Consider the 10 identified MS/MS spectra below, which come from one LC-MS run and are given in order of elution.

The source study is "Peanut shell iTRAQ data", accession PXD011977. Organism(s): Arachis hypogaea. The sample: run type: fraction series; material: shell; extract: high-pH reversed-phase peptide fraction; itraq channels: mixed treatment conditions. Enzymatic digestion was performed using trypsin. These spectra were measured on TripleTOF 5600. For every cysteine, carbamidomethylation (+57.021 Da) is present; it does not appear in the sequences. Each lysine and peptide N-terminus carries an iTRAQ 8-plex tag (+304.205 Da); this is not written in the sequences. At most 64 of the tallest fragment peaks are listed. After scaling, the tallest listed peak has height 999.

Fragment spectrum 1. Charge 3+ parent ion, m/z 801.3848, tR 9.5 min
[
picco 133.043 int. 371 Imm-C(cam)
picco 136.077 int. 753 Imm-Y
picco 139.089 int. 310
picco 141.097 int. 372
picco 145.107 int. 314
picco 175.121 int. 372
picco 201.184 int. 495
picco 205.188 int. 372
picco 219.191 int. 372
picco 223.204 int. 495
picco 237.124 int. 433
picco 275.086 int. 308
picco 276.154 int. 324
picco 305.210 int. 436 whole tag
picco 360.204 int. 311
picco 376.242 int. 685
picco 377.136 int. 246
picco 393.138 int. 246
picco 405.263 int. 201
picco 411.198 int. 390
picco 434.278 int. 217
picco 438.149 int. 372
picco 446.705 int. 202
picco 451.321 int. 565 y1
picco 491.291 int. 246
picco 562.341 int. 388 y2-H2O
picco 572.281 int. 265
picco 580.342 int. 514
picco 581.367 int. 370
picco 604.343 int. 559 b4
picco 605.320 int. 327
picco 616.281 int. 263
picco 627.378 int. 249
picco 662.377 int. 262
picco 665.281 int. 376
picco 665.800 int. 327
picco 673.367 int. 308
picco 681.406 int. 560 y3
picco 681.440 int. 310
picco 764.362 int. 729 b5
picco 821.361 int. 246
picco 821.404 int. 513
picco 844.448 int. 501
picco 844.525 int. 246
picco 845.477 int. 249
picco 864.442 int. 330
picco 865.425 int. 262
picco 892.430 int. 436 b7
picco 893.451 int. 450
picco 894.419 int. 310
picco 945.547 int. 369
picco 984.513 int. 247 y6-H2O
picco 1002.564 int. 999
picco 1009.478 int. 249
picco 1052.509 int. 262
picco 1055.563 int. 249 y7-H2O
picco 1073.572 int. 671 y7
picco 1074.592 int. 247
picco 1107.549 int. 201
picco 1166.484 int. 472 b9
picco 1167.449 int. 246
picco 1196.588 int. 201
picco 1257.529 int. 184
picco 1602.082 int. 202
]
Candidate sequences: {"AGGNCGACNYAGTYTEK": "90%"}
Residues the ladder does not order: A1-N4, G6-A7, C8-N9, A11-Y14, T15-E16

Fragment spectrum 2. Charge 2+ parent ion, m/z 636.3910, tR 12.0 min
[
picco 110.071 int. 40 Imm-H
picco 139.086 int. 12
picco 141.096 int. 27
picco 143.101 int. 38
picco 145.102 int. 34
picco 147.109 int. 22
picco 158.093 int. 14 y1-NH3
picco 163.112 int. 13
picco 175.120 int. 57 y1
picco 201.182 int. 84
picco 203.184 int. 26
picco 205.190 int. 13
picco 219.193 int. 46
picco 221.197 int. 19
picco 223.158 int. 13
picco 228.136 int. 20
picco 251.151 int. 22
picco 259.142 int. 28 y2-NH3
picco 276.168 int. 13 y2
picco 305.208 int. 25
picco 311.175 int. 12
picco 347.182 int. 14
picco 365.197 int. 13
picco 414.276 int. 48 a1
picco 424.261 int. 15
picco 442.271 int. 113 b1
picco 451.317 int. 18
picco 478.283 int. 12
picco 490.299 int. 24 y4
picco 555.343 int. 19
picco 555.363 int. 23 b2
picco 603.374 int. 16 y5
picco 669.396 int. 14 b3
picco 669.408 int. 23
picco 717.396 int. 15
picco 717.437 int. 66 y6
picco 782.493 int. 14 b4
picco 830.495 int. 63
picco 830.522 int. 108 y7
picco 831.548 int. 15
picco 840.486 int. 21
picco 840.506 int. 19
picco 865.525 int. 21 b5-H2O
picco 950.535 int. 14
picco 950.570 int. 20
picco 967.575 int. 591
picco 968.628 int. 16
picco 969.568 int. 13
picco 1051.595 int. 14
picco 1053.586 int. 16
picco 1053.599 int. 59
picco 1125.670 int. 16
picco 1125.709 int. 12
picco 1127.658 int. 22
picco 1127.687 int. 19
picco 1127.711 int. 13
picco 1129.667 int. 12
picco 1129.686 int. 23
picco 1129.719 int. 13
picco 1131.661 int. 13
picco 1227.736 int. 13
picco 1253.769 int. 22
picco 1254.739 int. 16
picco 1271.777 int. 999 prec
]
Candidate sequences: {"HLNITLTR": "99%"}
Residues the ladder does not order: T5-L6

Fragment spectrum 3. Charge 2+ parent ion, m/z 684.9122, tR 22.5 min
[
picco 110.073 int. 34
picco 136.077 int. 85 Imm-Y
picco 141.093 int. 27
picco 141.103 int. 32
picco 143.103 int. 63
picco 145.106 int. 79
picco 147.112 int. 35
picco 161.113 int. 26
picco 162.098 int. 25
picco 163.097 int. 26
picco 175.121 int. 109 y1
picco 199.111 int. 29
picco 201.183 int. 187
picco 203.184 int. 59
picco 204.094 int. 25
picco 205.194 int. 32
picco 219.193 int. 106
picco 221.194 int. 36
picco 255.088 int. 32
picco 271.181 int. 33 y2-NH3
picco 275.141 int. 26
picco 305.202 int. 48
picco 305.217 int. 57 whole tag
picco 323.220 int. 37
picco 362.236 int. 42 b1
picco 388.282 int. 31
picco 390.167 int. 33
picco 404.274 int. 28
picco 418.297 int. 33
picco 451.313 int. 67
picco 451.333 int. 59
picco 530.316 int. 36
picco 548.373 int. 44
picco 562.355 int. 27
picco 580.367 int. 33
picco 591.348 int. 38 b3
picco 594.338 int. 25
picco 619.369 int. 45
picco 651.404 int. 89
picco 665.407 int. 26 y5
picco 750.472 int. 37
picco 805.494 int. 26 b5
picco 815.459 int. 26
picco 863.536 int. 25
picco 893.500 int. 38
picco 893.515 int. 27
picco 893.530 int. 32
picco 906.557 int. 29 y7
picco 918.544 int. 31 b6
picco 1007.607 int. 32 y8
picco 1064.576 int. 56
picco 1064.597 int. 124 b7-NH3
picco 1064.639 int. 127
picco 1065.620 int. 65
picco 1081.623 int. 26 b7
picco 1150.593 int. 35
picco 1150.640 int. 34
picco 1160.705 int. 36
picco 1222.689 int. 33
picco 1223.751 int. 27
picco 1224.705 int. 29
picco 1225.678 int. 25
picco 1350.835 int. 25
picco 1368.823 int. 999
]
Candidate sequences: {"GTQITLYLR": "90%"}
Residues the ladder does not order: none

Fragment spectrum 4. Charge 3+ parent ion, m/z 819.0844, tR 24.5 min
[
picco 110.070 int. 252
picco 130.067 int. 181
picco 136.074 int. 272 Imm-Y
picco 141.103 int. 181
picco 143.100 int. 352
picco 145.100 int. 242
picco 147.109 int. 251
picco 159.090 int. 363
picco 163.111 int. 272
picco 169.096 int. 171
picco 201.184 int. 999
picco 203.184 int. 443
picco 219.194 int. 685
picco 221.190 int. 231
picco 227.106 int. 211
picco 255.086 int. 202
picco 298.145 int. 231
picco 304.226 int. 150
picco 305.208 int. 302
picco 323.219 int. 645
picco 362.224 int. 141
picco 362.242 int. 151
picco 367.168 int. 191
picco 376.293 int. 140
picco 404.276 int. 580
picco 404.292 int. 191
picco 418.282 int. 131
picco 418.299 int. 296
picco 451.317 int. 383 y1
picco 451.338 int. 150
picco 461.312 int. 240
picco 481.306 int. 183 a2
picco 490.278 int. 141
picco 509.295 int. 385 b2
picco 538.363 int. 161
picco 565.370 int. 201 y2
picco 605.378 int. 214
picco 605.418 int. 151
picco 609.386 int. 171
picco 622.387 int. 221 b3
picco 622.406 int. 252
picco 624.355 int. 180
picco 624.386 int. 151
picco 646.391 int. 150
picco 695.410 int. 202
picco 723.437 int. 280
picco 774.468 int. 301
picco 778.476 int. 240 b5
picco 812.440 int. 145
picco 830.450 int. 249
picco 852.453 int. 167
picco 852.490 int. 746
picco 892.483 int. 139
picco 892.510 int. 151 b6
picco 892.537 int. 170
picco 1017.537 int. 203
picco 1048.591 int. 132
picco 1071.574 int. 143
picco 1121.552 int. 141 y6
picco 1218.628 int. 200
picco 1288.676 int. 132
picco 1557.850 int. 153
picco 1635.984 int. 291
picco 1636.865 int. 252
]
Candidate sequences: {"GFIVGNPETDDYYDNK": "90%"}
Residues the ladder does not order: G1-F2, V4-G5, P7-D10, D11-D14

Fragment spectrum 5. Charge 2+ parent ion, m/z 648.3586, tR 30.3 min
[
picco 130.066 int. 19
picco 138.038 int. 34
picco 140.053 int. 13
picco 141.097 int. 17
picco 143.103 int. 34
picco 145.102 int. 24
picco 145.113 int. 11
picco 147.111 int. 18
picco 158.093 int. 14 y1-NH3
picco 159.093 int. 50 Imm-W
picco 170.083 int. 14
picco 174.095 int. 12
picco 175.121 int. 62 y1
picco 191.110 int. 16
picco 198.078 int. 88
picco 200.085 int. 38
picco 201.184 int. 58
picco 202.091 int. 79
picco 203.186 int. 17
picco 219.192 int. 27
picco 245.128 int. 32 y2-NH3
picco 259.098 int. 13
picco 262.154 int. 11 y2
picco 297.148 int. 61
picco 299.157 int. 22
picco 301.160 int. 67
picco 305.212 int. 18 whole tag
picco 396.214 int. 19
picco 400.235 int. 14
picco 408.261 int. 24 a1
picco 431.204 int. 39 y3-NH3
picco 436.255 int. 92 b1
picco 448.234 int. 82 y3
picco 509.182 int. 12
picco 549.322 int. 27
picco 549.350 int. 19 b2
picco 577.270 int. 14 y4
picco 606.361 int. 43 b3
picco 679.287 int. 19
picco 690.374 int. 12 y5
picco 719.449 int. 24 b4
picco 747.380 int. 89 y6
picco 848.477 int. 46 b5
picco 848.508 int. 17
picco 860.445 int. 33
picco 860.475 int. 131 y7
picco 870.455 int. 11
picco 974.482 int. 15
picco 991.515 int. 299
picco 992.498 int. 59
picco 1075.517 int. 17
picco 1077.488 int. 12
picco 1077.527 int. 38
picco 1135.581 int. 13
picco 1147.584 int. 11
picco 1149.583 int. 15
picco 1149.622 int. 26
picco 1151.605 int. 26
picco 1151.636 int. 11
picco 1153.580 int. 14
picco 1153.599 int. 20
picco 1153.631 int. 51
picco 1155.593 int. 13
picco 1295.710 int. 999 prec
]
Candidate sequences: {"MLGLEWSR": "99%"}
Residues the ladder does not order: none

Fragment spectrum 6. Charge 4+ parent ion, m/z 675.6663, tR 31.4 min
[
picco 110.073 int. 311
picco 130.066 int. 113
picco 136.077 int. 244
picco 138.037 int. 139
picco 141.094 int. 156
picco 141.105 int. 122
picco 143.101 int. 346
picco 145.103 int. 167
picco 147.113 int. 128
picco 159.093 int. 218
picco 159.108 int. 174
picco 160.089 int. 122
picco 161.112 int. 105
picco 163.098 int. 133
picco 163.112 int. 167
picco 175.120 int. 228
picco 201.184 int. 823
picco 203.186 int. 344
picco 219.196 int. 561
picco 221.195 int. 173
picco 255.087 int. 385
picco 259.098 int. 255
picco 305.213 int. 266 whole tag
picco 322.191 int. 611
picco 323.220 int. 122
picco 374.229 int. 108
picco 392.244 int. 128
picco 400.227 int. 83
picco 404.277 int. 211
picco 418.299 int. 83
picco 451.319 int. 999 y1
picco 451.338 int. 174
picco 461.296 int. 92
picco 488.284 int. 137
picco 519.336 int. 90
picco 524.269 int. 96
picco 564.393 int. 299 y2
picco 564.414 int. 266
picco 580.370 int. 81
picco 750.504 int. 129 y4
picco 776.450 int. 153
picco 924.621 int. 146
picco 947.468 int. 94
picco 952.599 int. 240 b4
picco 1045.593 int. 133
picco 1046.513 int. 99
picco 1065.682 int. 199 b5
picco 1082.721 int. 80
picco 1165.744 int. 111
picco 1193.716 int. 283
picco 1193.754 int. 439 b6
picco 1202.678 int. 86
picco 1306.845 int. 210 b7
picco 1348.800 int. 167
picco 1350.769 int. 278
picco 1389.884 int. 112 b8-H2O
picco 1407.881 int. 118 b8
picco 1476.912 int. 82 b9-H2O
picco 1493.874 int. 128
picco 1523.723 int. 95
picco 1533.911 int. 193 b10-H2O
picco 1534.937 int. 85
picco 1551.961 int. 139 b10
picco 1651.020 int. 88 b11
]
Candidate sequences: {"KSGALQLTSGVEGLSVLK": "95%"}
Residues the ladder does not order: K1-A4, S9-G10, E12-L14, S15-V16

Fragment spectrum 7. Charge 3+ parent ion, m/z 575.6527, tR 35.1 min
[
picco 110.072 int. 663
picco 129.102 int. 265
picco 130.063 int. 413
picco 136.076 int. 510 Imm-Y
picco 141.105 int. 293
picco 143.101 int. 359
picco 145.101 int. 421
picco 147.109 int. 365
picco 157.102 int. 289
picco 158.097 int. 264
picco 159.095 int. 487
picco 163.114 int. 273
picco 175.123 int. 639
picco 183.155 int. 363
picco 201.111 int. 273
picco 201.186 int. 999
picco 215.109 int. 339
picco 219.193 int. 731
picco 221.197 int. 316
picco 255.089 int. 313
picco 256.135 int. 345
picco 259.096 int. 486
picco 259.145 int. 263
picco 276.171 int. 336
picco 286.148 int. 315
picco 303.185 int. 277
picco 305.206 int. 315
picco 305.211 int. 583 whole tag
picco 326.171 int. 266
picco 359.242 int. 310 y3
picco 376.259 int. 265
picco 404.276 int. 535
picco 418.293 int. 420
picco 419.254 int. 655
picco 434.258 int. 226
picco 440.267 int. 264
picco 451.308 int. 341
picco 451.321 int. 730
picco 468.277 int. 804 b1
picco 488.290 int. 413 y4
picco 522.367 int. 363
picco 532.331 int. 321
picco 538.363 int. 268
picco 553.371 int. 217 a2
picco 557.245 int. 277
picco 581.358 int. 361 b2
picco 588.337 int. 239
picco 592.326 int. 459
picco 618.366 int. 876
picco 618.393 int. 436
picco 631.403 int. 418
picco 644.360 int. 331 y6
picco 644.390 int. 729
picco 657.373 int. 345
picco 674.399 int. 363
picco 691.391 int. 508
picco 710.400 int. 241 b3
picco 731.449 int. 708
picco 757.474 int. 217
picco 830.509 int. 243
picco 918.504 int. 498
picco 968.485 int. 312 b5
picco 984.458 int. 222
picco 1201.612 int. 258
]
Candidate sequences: {"YLEEELGVEALR": "90%"}
Residues the ladder does not order: G7-V8, A10-R12

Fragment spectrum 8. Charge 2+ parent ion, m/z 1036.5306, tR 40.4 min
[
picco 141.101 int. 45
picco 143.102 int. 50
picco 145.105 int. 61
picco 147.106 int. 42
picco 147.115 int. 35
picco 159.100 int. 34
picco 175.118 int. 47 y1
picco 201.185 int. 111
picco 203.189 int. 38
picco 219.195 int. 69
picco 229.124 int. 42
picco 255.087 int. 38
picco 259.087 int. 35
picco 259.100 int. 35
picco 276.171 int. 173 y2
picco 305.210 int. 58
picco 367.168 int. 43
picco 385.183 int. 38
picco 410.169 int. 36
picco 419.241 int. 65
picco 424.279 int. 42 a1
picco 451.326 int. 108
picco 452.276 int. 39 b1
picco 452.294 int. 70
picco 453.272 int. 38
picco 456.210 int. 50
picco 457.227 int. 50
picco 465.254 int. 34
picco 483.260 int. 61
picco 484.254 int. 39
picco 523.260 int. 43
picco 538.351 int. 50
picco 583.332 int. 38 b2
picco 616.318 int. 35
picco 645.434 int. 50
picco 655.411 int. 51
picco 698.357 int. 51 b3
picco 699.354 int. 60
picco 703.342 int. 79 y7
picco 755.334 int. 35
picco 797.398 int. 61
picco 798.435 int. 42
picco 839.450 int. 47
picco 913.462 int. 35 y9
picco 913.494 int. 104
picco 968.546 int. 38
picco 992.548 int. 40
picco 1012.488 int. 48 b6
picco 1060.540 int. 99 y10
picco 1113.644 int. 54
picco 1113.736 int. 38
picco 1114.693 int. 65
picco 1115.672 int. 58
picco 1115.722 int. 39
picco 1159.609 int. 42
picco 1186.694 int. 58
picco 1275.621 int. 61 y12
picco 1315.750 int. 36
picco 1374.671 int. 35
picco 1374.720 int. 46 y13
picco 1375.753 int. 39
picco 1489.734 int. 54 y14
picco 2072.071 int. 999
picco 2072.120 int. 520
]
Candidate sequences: {"FMDVSQFPIGPSADTR": "99%"}
Residues the ladder does not order: S5-Q6, P8-I9, G10-D14

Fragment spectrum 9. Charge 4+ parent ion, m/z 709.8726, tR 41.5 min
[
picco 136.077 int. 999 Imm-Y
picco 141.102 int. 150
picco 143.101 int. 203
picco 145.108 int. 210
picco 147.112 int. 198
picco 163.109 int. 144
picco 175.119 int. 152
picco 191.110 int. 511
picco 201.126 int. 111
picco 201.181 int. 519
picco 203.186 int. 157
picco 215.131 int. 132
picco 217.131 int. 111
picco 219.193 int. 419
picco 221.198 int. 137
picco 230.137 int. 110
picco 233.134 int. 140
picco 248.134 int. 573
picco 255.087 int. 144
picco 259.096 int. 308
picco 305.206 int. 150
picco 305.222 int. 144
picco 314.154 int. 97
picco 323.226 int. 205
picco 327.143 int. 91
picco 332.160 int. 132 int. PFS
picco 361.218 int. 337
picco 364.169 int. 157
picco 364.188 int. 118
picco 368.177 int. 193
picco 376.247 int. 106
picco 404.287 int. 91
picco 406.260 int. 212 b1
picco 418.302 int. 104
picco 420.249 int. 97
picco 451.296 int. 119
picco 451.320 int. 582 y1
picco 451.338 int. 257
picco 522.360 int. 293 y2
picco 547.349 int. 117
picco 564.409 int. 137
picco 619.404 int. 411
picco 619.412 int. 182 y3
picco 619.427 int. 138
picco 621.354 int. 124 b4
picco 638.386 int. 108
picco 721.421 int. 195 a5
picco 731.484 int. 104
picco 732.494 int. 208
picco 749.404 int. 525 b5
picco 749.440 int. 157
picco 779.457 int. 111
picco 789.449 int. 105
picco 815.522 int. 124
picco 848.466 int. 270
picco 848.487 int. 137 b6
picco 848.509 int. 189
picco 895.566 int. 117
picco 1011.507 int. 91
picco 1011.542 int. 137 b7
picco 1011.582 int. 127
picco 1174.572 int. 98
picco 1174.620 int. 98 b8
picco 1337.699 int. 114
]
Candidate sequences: {"TTGGQVYYYYPFSALSDPAK": "90%"}
Residues the ladder does not order: T2-G4, Y9-D17

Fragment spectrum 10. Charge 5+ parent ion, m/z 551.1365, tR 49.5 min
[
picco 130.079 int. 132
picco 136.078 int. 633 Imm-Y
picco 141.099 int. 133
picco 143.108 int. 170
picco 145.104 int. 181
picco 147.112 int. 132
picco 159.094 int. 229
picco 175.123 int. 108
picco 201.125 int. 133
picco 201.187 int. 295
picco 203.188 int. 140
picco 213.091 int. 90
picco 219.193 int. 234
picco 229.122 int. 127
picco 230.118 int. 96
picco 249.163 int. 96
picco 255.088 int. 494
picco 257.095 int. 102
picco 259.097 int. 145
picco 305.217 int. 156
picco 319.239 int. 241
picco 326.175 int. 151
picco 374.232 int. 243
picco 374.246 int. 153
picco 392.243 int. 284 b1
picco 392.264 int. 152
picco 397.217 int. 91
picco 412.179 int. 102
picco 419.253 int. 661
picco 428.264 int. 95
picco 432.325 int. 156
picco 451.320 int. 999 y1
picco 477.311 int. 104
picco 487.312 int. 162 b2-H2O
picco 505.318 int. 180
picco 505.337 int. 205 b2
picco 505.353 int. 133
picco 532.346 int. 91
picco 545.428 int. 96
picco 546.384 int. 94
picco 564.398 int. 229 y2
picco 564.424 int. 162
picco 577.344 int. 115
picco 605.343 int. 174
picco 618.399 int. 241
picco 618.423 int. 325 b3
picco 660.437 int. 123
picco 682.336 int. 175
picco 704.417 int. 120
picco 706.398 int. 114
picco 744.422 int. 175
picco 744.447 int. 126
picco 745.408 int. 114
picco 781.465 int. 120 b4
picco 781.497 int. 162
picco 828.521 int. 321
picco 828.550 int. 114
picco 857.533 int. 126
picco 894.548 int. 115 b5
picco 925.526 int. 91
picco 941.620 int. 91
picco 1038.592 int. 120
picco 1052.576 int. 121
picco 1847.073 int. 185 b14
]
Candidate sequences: {"SLLYIETADRPGLLVEIIK": "90%"}
Residues the ladder does not order: E6-L14, V15-I17